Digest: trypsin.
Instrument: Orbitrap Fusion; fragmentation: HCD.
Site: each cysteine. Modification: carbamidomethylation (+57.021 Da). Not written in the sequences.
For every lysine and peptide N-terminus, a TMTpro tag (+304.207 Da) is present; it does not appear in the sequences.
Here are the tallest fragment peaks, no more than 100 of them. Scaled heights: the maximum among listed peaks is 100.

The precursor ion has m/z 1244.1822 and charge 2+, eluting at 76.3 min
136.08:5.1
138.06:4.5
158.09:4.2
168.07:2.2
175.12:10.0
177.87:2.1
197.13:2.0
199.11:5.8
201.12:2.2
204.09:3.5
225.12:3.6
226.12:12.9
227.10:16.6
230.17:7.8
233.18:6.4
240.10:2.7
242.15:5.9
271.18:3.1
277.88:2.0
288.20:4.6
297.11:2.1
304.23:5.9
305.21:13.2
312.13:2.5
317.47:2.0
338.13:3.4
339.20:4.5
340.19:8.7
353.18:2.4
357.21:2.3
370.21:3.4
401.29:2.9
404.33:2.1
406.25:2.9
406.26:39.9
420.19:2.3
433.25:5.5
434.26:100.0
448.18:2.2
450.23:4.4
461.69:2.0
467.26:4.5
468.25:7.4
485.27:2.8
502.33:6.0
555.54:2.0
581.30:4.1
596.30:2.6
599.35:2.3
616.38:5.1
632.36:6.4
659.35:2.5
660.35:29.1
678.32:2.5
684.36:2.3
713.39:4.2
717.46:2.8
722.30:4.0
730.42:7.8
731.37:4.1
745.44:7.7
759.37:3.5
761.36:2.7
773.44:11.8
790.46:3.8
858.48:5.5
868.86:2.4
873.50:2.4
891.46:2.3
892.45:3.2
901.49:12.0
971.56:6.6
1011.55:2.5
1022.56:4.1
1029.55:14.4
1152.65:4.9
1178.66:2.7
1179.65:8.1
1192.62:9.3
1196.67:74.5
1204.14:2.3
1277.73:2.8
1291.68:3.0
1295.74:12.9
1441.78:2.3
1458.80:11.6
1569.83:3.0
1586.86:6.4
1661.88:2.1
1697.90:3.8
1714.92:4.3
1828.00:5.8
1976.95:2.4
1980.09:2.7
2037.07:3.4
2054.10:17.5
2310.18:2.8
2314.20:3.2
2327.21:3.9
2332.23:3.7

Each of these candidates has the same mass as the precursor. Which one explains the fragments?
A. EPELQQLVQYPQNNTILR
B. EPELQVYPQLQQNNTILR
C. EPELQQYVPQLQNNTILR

EPELQQYVPQLQNNTILR, labeled C. A count of matched b and y ions gives 17 for A, 15 for B and 22 for C.

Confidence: confident
Identified fragments: 136.08 (immonium Y) | 158.09 (y1-NH3) | 175.12 (y1) | 197.13 (internal-VP) | 199.11 (internal-PE-CO) | 226.12 (internal-PQ) | 227.10 (internal-PE) | 242.15 (internal-LQ) | 271.18 (y2-NH3) | 288.20 (y2) | 305.21 (whole tag) | 339.20 (internal-PQL) | 340.19 (internal-PEL) | 370.21 (internal-LQQ) | 401.29 (y3) | 406.26 (a1) | 420.19 (internal-QQY) | 434.26 (b1) | 467.26 (internal-PQLQ) | 468.25 (internal-PELQ) | 502.33 (y4) | 581.30 (internal-PQLQN) | 596.30 (internal-PELQQ) | 599.35 (y5-NH3) | 616.38 (y5) | 632.36 (a3) | 660.35 (b3) | 713.39 (y6-NH3) | 730.42 (y6) | 745.44 (a4) | 759.37 (internal-PELQQY) | 773.44 (b4) | 858.48 (y7) | 873.50 (a5) | 901.49 (b5) | 971.56 (y8) | 1011.55 (b6-H2O) | 1029.55 (b6) | 1178.66 (y10-H2O) | 1179.65 (y10-NH3) | 1192.62 (b7) | 1196.67 (y10) | 1277.73 (y11-H2O) | 1291.68 (b8) | 1295.74 (y11) | 1441.78 (y12-NH3) | 1458.80 (y12) | 1569.83 (y13-NH3) | 1586.86 (y13) | 1697.90 (y14-NH3) | 1714.92 (y14) | 1828.00 (y15) | 2037.07 (y17-NH3) | 2054.10 (y17)